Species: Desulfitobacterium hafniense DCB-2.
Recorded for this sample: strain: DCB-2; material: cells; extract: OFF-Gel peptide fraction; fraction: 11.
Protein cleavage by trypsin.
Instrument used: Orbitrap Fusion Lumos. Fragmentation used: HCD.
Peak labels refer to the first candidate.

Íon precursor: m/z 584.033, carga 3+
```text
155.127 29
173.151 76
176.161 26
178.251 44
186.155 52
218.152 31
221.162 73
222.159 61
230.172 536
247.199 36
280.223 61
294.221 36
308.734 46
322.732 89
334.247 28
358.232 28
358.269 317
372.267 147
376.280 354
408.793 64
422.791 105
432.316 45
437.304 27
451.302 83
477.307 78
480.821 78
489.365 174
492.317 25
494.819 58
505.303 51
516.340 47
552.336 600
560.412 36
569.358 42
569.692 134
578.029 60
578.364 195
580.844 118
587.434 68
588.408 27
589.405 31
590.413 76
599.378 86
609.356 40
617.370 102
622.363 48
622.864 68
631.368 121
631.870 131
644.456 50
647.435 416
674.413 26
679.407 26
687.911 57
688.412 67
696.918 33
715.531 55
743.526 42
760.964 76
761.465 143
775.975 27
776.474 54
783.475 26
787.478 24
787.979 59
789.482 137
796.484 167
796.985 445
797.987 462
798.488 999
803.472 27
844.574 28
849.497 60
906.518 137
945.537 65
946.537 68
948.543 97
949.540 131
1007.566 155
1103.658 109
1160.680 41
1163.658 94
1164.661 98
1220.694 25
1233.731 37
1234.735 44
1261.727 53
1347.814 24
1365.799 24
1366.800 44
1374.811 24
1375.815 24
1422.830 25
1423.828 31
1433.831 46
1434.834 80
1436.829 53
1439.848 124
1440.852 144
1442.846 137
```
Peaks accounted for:
376.280  y1
489.365  y2
590.413  y3
647.435  y4
849.497  y6
906.518  y7
1007.566  y8
1163.658  y10
587.434  b1
294.221  b1^2
644.456  b2
322.732  b2^2
743.526  b3
372.267  b3^2
844.574  b4
422.791  b4^2
451.302  b5^2
494.819  b6^2
1103.658  b7
552.336  b7^2
1160.680  b8
580.844  b8^2
1261.727  b9
631.368  b9^2
1374.811  b10
687.911  b10^2
358.269  y1-H2O
622.363  b9-H2O^2
715.531  a3
1233.731  a9
578.029  precursor-H2O^3
230.172  whole tag
622.864  b9-H2O^2 13C
631.870  b9^2 13C
688.412  b10^2 13C
1164.661  y10 13C
1234.735  a9 13C
1375.815  b10 13C
Call: [TMT6plex]-K[TMT6plex]GVTGSDGTLK[TMT6plex] 99%
Modified residues: a TMT 6/10/11-plex tag on the N-terminus, a TMT 6/10/11-plex tag on K1 and a TMT 6/10/11-plex tag on K11 | Molecular formula: C68[13C]12H139N16[15N]3O23 | Calculated monoisotopic mass: 1749.0605 Da | Explained intensity: 46% | Cleavages seen: 10 of 10 | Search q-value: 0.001 | Source protein: LPXTG-motif cell wall anchor domain protein (Dhaf_4303, B8FUN8) | Protein positions: 1198-1208 | Species: Desulfitobacterium hafniense | Precursor neutral mass: 1749.077 Da | Residues whose order the peaks leave open: none